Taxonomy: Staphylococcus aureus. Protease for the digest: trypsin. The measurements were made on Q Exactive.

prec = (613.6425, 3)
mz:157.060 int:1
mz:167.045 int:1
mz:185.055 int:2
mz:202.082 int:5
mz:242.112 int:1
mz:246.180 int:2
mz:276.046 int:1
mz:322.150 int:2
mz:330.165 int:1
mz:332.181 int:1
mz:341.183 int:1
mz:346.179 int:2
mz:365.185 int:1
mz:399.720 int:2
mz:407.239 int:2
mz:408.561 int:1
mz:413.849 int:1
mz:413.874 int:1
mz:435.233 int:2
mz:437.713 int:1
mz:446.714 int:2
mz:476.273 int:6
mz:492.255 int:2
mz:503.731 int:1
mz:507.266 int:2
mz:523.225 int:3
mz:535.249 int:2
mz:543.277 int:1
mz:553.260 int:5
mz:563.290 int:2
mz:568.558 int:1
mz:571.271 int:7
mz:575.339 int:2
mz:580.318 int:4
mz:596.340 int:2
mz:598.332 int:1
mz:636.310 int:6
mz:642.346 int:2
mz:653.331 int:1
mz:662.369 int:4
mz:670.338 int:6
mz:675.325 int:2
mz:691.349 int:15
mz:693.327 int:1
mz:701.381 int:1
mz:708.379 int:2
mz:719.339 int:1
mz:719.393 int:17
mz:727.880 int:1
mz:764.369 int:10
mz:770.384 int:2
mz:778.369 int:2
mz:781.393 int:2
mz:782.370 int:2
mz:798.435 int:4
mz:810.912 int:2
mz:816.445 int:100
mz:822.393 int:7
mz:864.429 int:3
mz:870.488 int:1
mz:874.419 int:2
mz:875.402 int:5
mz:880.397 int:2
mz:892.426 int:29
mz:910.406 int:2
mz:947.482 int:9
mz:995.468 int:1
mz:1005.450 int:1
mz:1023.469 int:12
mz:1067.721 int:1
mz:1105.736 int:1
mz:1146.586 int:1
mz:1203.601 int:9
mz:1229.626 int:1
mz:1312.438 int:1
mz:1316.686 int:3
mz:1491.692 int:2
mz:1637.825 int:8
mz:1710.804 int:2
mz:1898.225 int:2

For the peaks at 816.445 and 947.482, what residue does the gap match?
The gap comes to 131.037. The residue that fits is methionine (M), residue mass 131.040.

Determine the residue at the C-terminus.
The residue is lysine (K).

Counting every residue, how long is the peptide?
Peptide length = 18 residues.

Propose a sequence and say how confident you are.
1. SNPSHIGAQMPGSVTEVK (0.99)

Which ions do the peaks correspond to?
246.180 is y2; 476.273 is y4; 575.339 is y5; 662.369 is y6; 719.393 is y7; 816.445 is y8; 947.482 is y9; 1146.586 is y11; 1203.601 is y12; 1316.686 is y13; 1637.825 is y16; 202.082 is b2; 523.225 is b5; 636.310 is b6; 693.327 is b7; 764.369 is b8; 892.426 is b9; 446.714 is b9++; 1023.469 is b10; 701.381 is y7-H2O; 798.435 is y8-H2O; 399.720 is y8-H2O++; 810.912 is y16-NH3++; 185.055 is b2-NH3; 675.325 is b7-H2O; 874.419 is b9-H2O; 875.402 is b9-NH3; 437.713 is b9-H2O++; 1005.450 is b10-H2O; 864.429 is a9; 995.468 is a10; 242.112 is int. PGS; 322.150 is int. PSH; 330.165 is int. VTE; 341.183 is int. PGSV; 435.233 is int. PSHI; 492.255 is int. PSHIG; 563.290 is int. PSHIGA; 571.271 is int. PGSVTE

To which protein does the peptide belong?
Pyruvate carboxylase (pycA, A0A0H3JRU9), residues 1075 to 1092.